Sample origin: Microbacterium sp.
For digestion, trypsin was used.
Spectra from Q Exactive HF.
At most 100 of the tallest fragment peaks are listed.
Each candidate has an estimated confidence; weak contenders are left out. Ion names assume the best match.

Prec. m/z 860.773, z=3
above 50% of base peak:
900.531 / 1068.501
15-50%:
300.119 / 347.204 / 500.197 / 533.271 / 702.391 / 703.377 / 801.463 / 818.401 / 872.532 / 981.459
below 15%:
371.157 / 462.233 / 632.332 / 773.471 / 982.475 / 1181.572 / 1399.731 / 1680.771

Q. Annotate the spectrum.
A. 347.20 y3 +TAR; 462.23 y4 +D; 533.27 y5 +A; 632.33 y6 +V; 703.38 y7 +A; 818.40 y8 +D; 981.46 y9 +Y; 1068.50 y10 +S; 1181.57 y11 +L; 1680.77 y16; 702.39 b6; 801.46 b7 +V; 900.53 b8 +V; 1399.73 b13; 773.47 a7; 872.53 a8; 300.12 internal-PSD; 371.16 internal-PSDA; 500.20 internal-PSDAE

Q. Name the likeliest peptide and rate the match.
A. RVEGIFVVPSDAELSYDAVADTAR
How sure: confident

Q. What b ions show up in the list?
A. b6, b7, b8 and b13.

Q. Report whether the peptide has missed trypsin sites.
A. Uncut after R1; total 1.

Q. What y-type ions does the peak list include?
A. y3, y4, y5, y6, y7, y8, y9, y10, y11 and y16.

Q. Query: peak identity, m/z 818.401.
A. m/z 818.401 is identified as y8, representing the last 8 residues (DAVADTAR), charge 1+.